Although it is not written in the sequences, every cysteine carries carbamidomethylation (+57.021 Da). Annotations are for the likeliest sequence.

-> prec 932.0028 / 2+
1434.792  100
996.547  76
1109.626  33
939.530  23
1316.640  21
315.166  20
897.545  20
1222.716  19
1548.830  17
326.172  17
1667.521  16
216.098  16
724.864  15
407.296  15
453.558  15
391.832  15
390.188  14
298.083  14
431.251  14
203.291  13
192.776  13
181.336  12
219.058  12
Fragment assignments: y14 1434.792, y10 996.547, y11 1109.626, y9 939.530, b3 315.166, y12 1222.716, y15 1548.830, int. PDI 326.172, b2 216.098
ID: NTVNPDIIGGLIVEVGD(-18.01)R
Confidence: doubtful
Runners-up: NTVNPDIIGGLIVE(-18.01)VGDR (doubtful)
The fragments leave the site open.

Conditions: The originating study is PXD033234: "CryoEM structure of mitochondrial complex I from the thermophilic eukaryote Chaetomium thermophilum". Sampled organism(s): Thermochaetoides thermophila. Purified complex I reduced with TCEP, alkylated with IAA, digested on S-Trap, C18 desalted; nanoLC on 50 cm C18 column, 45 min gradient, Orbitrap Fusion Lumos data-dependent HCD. The sample: material: purified mitochondrial complex I. Peptides were generated by digestion with trypsin. For these measurements the instrument was Orbitrap Fusion Lumos and fragmentation was done by HCD.